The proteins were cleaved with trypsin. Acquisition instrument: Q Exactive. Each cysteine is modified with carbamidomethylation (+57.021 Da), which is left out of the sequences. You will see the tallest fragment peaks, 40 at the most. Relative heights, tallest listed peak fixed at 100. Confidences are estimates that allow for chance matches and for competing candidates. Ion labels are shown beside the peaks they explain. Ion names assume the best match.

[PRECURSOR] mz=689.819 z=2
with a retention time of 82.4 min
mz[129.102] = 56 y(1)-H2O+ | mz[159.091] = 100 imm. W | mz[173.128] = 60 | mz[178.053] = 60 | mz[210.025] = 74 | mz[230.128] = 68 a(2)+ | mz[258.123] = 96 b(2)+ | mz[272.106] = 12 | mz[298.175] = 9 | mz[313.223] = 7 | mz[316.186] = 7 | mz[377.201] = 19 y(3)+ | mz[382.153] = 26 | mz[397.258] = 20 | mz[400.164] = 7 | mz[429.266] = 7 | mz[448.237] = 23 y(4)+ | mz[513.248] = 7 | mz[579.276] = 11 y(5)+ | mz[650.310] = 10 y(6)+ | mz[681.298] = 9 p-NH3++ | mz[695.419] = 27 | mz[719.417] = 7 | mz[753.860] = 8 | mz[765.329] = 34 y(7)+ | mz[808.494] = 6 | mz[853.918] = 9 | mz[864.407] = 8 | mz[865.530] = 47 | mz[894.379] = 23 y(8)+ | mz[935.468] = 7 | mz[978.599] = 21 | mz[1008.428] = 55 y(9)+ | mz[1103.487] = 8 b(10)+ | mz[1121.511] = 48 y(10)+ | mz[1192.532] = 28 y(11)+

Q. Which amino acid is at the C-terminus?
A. Lysine (K)

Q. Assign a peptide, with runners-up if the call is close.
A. {"WALNEDAMATEK": "99%"}

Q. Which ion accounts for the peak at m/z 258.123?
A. The peak at m/z 258.123 is the ion b(2)+, which here means the first 2 residues (WA), charge 1+.

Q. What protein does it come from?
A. Transaldolase (tald-1, Q966C7), residues 285 to 296.